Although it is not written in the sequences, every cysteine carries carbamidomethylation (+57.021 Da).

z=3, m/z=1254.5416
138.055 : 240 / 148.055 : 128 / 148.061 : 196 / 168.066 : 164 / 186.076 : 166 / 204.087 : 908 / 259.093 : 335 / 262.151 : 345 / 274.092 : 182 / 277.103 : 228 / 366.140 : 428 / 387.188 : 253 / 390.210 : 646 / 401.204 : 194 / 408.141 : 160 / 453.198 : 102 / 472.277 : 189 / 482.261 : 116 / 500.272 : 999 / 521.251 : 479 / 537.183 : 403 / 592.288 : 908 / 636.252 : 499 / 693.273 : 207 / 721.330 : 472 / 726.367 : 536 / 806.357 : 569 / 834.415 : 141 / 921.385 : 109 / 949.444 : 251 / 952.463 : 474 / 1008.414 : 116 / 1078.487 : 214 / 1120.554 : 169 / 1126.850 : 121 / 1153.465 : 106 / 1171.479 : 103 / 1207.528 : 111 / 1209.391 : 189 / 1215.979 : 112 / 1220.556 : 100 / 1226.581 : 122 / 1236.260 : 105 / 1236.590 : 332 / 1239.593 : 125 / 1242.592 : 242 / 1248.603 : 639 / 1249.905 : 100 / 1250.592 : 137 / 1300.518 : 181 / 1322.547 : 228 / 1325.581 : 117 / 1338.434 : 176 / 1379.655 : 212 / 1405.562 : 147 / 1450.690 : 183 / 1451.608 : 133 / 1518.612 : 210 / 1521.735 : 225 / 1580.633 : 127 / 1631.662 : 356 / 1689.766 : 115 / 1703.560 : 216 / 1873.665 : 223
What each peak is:
* 262.15 = y2 +SR
* 390.21 = y3 +Q
* 521.25 = y4 +M
* 592.29 = y5 +A
* 721.33 = y6 +E
* 834.42 = y7 +L
* 949.44 = y8 +D
* 1078.49 = y9 +E
* 1207.53 = y10 +E
* 1322.55 = y11 +D
* 1451.61 = y12 +E
* 1580.63 = y13 +E
* 1405.56 = y26^2
* 1518.61 = y28^2 +PE
* 1631.66 = y30^2 +PE
* 387.19 = b4
* 500.27 = b5 +L
* 726.37 = b7 +PE
* 952.46 = b9 +PE
* 1120.55 = b11 +PA
* 1248.60 = b13 +GA
* 1379.66 = b14 +M
* 1450.69 = b15 +A
* 1521.74 = b16 +A
* 482.26 = b5-H2O
* 472.28 = a5
* 259.09 = internal EE
* 401.20 = internal TDAL
* 453.20 = internal PEPE
Call: VTDALPEPEPAGAMAASEEGEEEEDEEDLEAMQSR
Match confidence: confident
Other possibilities: nothing close
PTMs: none
Elemental formula: C152H237N39O68S2
Backbone bonds with an ion: 21 of 34
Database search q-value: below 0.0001
Protein: Charged multivesicular body protein 3 (Chmp3, Q9CQ10)
Residues: 184-218
Species: Mus musculus
Order taken from the database: V1-A4, P6-E7, P8-E9, P10-A11, G12-A13, S17-E22, S34-R35

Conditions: Recorded for this sample: organism: Mus musculus; material: brain; treatment: untreated; extract: MAX glycopeptide enrichment. Digestion protease: trypsin. MS2 spectra: HCD, acquired on Orbitrap Fusion Lumos.